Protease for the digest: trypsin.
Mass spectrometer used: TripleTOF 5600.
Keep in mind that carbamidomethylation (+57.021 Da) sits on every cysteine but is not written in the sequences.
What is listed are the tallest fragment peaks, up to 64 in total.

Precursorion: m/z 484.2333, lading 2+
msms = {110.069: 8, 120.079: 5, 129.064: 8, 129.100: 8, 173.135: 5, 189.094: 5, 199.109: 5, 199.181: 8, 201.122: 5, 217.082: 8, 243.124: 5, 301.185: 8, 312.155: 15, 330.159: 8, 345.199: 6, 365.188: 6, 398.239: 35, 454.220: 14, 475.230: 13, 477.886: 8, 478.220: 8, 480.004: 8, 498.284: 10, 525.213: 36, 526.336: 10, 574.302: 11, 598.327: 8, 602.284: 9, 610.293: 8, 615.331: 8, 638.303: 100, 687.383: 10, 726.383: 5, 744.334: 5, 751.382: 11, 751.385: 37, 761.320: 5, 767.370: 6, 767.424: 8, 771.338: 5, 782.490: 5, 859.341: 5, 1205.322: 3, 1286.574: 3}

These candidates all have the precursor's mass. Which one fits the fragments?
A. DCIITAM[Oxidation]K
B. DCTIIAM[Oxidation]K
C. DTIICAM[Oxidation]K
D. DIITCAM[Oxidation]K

Option C. The matched b and y ions number 1 for A, 1 for B, 5 for C and 2 for D.

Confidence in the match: confident
Explained peaks:
mz,ion
217.08,b2
301.19,y3-CH4SO
312.16,b3-H2O
365.19,y3
475.23,precursor-H2O 2+
525.21,y4
574.30,y5-CH4SO
638.30,y5
687.38,y6-CH4SO
751.39,y6